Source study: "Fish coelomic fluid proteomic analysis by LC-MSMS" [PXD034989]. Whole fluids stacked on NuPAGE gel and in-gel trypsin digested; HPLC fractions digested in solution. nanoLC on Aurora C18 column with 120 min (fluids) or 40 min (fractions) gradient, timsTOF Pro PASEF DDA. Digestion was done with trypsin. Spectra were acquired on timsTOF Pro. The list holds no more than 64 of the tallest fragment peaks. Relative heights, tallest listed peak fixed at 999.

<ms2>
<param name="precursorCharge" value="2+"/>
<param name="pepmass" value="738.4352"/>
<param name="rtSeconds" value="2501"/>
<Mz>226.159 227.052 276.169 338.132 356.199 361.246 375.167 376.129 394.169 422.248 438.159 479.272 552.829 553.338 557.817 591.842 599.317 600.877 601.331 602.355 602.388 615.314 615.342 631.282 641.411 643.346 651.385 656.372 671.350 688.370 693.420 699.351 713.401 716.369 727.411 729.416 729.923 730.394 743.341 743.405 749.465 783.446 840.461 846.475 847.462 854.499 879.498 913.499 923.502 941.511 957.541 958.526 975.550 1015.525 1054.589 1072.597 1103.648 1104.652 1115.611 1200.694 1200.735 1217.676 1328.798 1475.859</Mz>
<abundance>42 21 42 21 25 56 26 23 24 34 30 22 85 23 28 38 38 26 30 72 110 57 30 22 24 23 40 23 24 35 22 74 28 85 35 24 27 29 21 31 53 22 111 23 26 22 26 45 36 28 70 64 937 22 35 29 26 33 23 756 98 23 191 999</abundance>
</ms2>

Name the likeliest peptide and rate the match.
FKPKPEFLQTLK
Reliability: 99%

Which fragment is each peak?
b2 276.169
b3-NH3 356.199
y3 361.246
y8-H2O^2 479.272
y10-H2O^2 591.842
int. PKPEF 599.317
y5 602.388
int. PEFLQ 615.314
b11-H2O^2 656.372
b6 727.411
precursor-H2O^2 729.416
precursor-NH3^2 729.923
y6 749.465
y8-H2O 957.541
y8-NH3 958.526
y8 975.550
y9 1103.648
y9 13C 1104.652
b9 1115.611
y10 1200.694
y11 1328.798
precursor 1475.859

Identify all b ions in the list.
b2, b6 and b9.

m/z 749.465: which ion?
The peak at m/z 749.465 is assigned to y6, which represents the last 6 residues (FLQTLK), charge 1+.

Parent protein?
Thyroxine-binding globulin (A0A8D0AXM7, Sander lucioperca), residues 140 to 151 (not unique: other genes encoding it, 8).

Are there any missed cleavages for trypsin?
It has none.